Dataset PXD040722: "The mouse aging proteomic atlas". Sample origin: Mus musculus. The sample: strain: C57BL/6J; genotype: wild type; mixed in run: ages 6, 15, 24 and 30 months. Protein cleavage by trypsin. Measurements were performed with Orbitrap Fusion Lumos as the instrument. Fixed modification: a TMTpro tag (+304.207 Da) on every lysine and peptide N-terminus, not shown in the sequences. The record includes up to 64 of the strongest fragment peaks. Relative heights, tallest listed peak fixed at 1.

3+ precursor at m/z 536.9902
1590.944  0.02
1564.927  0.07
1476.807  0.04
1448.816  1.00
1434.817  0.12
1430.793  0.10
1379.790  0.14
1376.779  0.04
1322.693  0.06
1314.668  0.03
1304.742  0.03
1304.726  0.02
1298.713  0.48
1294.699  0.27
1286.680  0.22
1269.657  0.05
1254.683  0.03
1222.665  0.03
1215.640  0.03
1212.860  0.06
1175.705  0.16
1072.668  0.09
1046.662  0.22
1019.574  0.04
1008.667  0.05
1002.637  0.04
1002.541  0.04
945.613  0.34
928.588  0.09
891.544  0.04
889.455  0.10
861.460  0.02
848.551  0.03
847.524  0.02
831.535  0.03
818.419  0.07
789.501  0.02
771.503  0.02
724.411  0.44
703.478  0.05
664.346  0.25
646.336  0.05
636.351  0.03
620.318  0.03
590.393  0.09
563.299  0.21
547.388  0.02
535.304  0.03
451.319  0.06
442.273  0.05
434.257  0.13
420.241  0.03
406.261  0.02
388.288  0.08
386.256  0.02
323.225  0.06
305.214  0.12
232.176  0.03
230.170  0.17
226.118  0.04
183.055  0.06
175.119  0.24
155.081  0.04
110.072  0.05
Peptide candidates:
1) EETPGALKR, 99%
Elemental formula: C58[13C]14H123N15[15N]4O21
Precursor mass error: -0.3 ppm
Share of listed intensity explained: 35%
Bonds covered: 7 of 8
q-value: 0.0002
Species: Mus musculus
Annotated peaks: 945.61 (y(6)), 664.35 (b(3)), 175.12 (y(1)), 1046.66 (y(7)), 563.30 (b(2)), 1175.71 (y(8)), 434.26 (b(1)), 305.21 (whole tag), 889.46 (b(6)), 928.59 (y(6)-NH3), 590.39 (y(2)-NH3), 818.42 (b(5)), 703.48 (y(3)-NH3), 646.34 (b(3)-H2O), 226.12 (internal PGA), 1002.54 (b(7)), 636.35 (a(3)), 535.30 (a(2)), 831.54 (y(5)-NH3), 861.46 (a(6)), 771.50 (internal PGALK), 406.26 (a(1))